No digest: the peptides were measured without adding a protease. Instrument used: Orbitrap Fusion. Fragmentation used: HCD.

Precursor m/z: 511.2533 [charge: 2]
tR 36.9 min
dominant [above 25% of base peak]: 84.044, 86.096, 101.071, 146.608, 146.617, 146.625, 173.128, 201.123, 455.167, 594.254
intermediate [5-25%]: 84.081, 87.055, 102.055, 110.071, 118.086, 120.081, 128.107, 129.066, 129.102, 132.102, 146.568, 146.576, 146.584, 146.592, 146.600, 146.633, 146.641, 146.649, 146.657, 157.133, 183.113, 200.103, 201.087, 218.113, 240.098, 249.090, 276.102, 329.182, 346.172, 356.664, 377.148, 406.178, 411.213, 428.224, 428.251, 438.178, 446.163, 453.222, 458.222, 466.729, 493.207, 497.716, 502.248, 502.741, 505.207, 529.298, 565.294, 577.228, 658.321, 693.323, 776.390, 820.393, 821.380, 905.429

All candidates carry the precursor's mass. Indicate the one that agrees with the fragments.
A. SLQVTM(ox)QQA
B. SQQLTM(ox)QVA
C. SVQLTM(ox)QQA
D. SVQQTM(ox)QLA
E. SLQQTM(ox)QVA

A

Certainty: 0.99
Ion assignments: 173.128 = a2, 86.096 = L/I immonium, 101.071 = Q immonium, 201.123 = b2, 84.044 = Q-NH3 immonium, 594.254 = y5, 329.182 = b3, 428.251 = b4, 502.741 = parent-NH3++, 821.380 = y7, 493.207 = y4, 200.103 = y2-H2O, 502.248 = parent-H2O++, 201.087 = y2-NH3, 505.207 = internal TM(ox)QQ, 346.172 = y3, 693.323 = y6, 577.228 = y5-NH3, 529.298 = b5, 377.148 = internal TM(ox)Q, 183.113 = b2-H2O, 218.113 = y2, 658.321 = b6-H2O